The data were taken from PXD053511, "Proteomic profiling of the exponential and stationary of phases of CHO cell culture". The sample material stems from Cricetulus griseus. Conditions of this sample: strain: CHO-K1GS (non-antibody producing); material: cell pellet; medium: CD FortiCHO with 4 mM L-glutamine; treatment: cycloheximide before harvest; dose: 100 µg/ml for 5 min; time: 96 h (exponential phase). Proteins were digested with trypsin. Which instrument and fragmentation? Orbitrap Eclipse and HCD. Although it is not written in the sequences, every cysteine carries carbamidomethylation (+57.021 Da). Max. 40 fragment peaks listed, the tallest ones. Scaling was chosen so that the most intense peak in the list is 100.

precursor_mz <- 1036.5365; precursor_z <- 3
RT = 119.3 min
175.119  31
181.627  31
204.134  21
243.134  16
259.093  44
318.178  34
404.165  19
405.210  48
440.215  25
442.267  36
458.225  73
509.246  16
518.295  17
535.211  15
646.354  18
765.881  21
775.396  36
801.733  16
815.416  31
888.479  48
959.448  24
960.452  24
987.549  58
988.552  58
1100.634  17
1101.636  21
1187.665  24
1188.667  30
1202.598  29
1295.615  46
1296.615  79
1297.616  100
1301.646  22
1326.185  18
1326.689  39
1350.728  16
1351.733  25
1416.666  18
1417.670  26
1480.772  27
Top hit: VGETAPPNAYTVTDLVEYSIVIEQLSNGK (very high)
Formula: C138H219N33O48
Intensity explained: 49%
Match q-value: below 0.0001
Order not fixed by the main ion series: V1-A5, P6-T13, L15-E17, G28-K29
Explained peaks:
458.225: b5+
988.552: y9+ iso1
987.549: y9+
405.210: y4+
888.479: y8+
775.396: y7+
318.178: y3+
1188.667: y11+ iso1
1417.670: b14+ iso1
1351.733: y12+ iso1
440.215: b5-H2O+
1187.665: y11+
1301.646: b13+
1101.636: y10+ iso1
204.134: y2+
646.354: y6+
1416.666: b14+
518.295: y5+
1100.634: y10+
1350.728: y12+